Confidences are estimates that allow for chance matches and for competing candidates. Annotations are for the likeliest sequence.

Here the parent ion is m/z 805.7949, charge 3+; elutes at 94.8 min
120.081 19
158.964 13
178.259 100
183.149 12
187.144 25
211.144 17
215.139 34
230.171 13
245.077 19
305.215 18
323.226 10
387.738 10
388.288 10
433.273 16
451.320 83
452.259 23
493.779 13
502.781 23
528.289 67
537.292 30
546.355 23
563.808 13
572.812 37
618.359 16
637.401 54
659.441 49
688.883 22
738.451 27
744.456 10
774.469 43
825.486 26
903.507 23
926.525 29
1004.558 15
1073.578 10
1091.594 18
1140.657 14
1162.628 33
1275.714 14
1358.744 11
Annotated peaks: 451.320 y_1; 637.401 y_2; 738.451 y_3; 825.486 y_4; 926.525 y_5; 1140.657 y_7; 433.273 b_1; 546.355 b_2; 659.441 b_3; 774.469 b_4; 903.507 b_5; 1004.558 b_6; 1091.594 b_7; 1162.628 b_8; 1275.714 b_9; 1073.578 b_7-H2O; 1358.744 b_10-H2O; 187.144 internal IT-CO; 215.139 internal IT; 245.077 internal DE; 305.215 whole tag
Proposed peptide: (+304.21)-QLLDETSAITLTSTWK(+304.21) (prob. 99%)
Formula: C96[13C]14H181N21[15N]4O34
Mass error: +3.1 ppm
Explained intensity: 56%
Backbone bonds with an ion: 14 of 15
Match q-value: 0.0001
Organism: Mus musculus
Stretches of unproven order: T10-L11

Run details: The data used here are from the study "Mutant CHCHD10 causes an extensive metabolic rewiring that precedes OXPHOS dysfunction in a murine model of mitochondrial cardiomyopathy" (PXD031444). Sample origin: Mus musculus. The sample: material: heart. Protease used: trypsin. Spectra were acquired by HCD fragmentation; the instrument was Orbitrap Fusion Lumos.